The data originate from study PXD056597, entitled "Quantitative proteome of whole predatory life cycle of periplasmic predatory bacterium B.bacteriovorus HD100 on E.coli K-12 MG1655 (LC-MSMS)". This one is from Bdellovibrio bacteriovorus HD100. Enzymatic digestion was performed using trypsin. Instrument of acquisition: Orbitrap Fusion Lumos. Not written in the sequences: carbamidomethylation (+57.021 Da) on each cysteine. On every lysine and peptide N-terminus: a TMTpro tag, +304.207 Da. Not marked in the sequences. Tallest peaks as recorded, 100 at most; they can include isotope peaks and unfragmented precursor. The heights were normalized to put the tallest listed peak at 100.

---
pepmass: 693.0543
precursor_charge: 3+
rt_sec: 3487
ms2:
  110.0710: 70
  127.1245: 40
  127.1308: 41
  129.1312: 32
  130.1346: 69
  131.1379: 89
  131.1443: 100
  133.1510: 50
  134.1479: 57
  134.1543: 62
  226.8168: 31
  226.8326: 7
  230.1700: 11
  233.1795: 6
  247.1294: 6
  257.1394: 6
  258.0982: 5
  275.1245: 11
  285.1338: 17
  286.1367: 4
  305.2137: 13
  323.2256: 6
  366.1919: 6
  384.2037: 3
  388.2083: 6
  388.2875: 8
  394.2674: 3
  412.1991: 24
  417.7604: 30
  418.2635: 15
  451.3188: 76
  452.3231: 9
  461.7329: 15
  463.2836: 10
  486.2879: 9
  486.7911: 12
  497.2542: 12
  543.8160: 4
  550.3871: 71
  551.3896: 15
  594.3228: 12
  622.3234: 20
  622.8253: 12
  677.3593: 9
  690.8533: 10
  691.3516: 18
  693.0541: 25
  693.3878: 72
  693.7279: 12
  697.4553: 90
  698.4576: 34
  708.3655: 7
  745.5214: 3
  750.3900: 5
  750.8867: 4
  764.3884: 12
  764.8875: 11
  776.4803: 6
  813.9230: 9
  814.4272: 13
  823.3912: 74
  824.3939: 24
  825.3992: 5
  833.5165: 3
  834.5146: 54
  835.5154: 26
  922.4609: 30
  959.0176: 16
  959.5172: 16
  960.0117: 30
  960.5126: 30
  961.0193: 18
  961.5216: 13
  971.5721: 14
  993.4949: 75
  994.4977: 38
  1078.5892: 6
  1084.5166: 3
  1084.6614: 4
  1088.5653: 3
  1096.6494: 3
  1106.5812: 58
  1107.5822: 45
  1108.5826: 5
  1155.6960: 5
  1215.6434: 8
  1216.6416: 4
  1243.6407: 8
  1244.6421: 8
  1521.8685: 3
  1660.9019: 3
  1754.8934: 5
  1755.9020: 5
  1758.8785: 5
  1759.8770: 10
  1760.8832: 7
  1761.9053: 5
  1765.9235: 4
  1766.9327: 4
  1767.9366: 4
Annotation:
tag reporter: 131.1443
y3: 697.4553
tag reporter: 131.1379
y1: 451.3188
b7: 993.4949
b5: 823.3912
y2: 550.3871
imm. H: 110.0710
tag reporter: 130.1346
tag reporter: 134.1543
b8: 1106.5812
tag reporter: 134.1479
y4: 834.5146
tag reporter: 133.1510
b8 iso1: 1107.5822
tag reporter: 127.1308
tag reporter: 127.1245
b7 iso1: 994.4977
y3 iso1: 698.4576
tag reporter: 129.1312
y4²⁺: 417.7604
b6: 922.4609
y4 iso1: 835.5154
p³⁺: 693.0541
b5 iso1: 824.3939
b9²⁺: 622.3234
int. HF: 285.1338
y4²⁺ iso1: 418.2635
y2 iso1: 551.3896
y5: 971.5721
cleaved tag: 305.2137
b12²⁺ iso1: 814.4272
b3: 594.3228
b11²⁺: 764.3884
b9²⁺ iso1: 622.8253
b11²⁺ iso1: 764.8875
int. HH: 275.1245
b2: 463.2836
b10²⁺: 690.8533
b12²⁺: 813.9230
y1 iso1: 452.3231
y5²⁺: 486.2879
a9: 1215.6434
b9 iso1: 1244.6421
b9: 1243.6407
b4: 708.3655
a8: 1078.5892
int. HF-CO: 257.1394
int. LHH: 388.2083
int. HH-CO: 247.1294
b5 iso2: 825.3992
b8 iso2: 1108.5826
y7: 1155.6960
a9 iso1: 1216.6416
y6: 1084.6614
int. DVA: 286.1367
int. HFV: 384.2037
b8-H2O: 1088.5653
Peptide call: GTMNDVALHHFVK
Estimated confidence: 0.99
Modified residues: only the fixed ones
Molecular formula: C81[13C]14H151N21[15N]4O24S
Mass error: -1.2 ppm
Backbone bonds with an ion: 11 of 12
Protein match: PilZ domain-containing protein (Bd0760, Q6MPT1)
Residues: 135-147
Observed mass: 2076.141 Da